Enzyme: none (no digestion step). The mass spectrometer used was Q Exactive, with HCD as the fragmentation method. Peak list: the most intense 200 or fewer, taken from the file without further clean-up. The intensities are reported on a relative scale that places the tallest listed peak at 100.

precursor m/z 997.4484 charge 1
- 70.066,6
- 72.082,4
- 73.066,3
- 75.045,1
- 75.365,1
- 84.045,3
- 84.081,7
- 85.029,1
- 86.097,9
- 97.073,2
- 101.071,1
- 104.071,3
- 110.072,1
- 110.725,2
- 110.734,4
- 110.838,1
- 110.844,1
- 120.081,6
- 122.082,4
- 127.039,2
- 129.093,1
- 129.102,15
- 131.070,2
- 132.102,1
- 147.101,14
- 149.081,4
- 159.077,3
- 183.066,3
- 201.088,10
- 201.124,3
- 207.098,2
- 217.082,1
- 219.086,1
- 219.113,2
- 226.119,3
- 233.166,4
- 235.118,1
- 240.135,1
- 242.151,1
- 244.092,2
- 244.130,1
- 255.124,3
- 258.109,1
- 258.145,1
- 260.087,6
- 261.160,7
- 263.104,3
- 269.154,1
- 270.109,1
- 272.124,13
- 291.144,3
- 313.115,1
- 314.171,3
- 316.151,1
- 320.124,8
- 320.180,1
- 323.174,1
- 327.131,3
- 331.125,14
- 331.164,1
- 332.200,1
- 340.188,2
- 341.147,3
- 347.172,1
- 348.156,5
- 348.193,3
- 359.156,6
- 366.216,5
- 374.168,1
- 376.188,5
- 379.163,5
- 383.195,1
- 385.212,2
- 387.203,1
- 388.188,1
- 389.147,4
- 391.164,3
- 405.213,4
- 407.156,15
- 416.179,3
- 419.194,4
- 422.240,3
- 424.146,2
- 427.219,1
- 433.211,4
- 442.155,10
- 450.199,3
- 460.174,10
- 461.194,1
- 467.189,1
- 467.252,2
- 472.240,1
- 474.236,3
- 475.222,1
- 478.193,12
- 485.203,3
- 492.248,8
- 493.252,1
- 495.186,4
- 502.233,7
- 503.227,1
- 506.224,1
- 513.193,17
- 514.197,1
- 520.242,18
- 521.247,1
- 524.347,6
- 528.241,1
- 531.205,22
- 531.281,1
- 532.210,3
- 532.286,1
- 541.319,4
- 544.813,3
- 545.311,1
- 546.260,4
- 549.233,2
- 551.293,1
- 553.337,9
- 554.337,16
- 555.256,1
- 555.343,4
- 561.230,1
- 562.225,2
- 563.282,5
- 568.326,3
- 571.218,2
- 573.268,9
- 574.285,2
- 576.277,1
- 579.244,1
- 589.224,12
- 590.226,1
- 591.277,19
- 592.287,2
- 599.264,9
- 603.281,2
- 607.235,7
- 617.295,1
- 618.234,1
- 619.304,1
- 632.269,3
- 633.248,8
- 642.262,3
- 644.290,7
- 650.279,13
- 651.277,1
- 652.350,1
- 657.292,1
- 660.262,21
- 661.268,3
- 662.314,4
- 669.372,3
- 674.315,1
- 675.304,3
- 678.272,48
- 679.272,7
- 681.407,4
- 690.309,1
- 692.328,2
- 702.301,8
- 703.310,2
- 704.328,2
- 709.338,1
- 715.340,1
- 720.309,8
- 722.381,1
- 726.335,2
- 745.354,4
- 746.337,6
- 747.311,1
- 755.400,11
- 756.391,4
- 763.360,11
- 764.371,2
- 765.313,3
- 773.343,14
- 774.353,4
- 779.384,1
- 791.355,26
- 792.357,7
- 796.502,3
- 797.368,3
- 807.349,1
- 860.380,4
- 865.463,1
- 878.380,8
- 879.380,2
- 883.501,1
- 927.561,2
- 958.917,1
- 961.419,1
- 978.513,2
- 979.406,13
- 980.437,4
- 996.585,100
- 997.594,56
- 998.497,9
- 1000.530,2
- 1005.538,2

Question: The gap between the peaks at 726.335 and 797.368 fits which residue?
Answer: That is a gap of 71.033, so it matches alanine (A) (residue mass 71.037).

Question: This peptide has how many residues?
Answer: Its length is 10 residues.

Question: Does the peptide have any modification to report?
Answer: No modification to report.

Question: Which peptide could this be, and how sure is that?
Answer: AEASGDFIST (confidence 99%)

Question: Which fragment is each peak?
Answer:
ion	m/z
E-H2O immonium	84.045
L/I immonium	86.097
F immonium	120.081
b2	201.088
y2	207.098
a3	244.130
internal-SGD	260.087
b3	272.124
internal-GDF	320.124
y3	320.180
internal-ASGD	331.125
internal-FIS	348.193
b4	359.156
internal-DFI	376.188
internal-SGDF	407.156
b5	416.179
y4	467.252
b6-H2O	513.193
b6-H2O isotope	514.197
b6	531.205
b6 isotope	532.210
a7	650.279
a7 isotope	651.277
b7-H2O	660.262
b7-H2O isotope	661.268
b7	678.272
b7 isotope	679.272
y7	726.335
a8	763.360
b8-H2O	773.343
b8-H2O isotope	774.353
b8	791.355
b8 isotope	792.357
y8	797.368
b9-H2O	860.380
b9	878.380
b9 isotope	879.380

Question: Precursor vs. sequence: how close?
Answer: A theoretical m/z of 997.4473 puts the error at +1.1 ppm.

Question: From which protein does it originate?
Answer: Telomeric repeat-binding factor 2-interacting protein 1 (TERF2IP, Q9NYB0), residues 72 to 81.

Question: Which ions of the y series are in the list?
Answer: y2, y3, y4, y7 and y8.